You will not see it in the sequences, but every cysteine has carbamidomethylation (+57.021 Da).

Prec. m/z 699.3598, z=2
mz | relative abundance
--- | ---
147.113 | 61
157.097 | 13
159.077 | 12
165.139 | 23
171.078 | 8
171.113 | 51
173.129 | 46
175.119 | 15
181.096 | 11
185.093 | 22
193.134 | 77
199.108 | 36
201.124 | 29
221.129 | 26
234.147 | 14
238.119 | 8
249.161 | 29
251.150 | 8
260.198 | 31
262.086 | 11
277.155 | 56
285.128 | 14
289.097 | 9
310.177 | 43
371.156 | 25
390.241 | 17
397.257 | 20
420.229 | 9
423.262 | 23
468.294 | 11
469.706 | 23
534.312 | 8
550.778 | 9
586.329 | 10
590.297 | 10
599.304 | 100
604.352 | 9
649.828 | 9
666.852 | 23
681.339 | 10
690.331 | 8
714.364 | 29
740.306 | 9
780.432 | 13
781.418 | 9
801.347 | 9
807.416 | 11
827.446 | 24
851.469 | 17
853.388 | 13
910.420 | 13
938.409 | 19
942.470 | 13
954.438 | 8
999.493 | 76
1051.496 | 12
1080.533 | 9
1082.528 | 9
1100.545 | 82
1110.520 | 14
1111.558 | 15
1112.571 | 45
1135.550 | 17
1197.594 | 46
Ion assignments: {"y1": 147.113, "internal-TG": 159.077, "internal-TP-CO": 171.113, "a2": 173.129, "internal-TP-H2O": 181.096, "internal-TP": 199.108, "b2": 201.124, "internal-HL": 251.150, "y2": 260.198, "internal-PTGD": 371.156, "y3": 397.257, "y4": 468.294, "y10 2+": 550.778, "y11-H2O 2+": 590.297, "y11 2+": 599.304, "y12 2+": 649.828, "y6": 714.364, "y7": 827.446, "y8": 942.470, "y9": 999.493, "y10-H2O": 1082.528, "y10": 1100.545, "y11": 1197.594}
Candidate peptides:
1. VTPTGDIDMAHLK | very strong
Modified residues: none
Backbone bonds with an ion: 11 of 12
Source protein: Glycine cleavage system P protein (A0A8R2DPA1)
Taxon: Bombyx mori

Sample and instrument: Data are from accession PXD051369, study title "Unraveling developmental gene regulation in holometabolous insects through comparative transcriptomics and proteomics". Source organism: Bombyx mori. Conditions of this sample: material: whole animal; time: pupa, day 3 post-pupation; stage: pupa. Protease for the digest: trypsin. Fragmentation was carried out by HCD, with Orbitrap Exploris 480 as the instrument.